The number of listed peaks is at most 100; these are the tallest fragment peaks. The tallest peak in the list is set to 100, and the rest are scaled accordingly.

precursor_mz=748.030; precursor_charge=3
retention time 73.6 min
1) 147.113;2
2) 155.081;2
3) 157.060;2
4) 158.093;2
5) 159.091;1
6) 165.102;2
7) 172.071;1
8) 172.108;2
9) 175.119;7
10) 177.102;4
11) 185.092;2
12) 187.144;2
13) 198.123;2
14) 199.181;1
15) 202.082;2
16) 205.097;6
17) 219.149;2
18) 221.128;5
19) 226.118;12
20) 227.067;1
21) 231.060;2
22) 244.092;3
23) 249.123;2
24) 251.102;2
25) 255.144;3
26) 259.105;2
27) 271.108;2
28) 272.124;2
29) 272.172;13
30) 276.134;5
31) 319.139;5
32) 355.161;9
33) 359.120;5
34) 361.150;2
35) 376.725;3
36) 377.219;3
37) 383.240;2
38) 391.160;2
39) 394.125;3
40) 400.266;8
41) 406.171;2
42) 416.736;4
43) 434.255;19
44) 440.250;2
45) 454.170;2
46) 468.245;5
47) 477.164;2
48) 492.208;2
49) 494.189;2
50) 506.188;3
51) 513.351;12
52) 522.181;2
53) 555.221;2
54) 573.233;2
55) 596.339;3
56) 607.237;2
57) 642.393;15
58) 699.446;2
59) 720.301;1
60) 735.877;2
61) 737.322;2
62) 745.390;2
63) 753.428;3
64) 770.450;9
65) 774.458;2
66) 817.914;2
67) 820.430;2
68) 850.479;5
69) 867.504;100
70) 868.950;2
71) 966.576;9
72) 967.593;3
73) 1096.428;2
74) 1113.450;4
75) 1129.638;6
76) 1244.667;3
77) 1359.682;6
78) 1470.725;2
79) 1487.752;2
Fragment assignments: 158.093 y_1-NH3, 172.071 int. GN, 175.119 y_1, 177.102 a_2, 198.123 int. PQ-CO, 202.082 int. NS, 205.097 b_2, 221.128 int. TF-CO, 226.118 int. PQ, 231.060 int. DD, 244.092 int. QD, 249.123 int. TF, 255.144 y_2-NH3, 259.105 int. GNS, 272.172 y_2, 276.134 int. FQ, 319.139 b_3, 355.161 int. PQE, 359.120 int. QDD, 376.725 y_6-H2O^2, 377.219 y_6-NH3^2, 383.240 y_3-NH3, 391.160 int. FQD, 394.125 int. DDY, 400.266 y_3, 406.171 b_4, 434.255 y_7^2, 468.245 int. PQEI, 492.208 int. TFQD, 506.188 int. FQDD, 513.351 y_4, 522.181 int. QDDY, 596.339 int. PQEIK, 642.393 y_5, 737.322 b_7-H2O, 753.428 y_6-NH3, 770.450 y_6, 817.914 y_13^2, 850.479 y_7-NH3, 867.504 y_7, 966.576 y_8, 1096.428 b_10-NH3, 1113.450 b_10, 1129.638 y_9, 1244.667 y_10, 1359.682 y_11, 1470.725 y_12-NH3, 1487.752 y_12
Leading candidate: FGNSTTFQDDYVPQEIKPR
Conf.: 99%
Elemental formula: C100H148N26O33 | Calculated monoisotopic mass: 2241.0702 Da | Bond coverage: 16 of 18 | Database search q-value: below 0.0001 | Observed mass: 2241.068 Da | Order not fixed by the main ion series: F1-G2

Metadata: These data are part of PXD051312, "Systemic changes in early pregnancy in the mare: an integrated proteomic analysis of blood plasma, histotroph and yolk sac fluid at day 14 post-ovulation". The biological source of the sample is Equus caballus. Peptides were generated by digestion with trypsin. MS/MS fragmentation: HCD.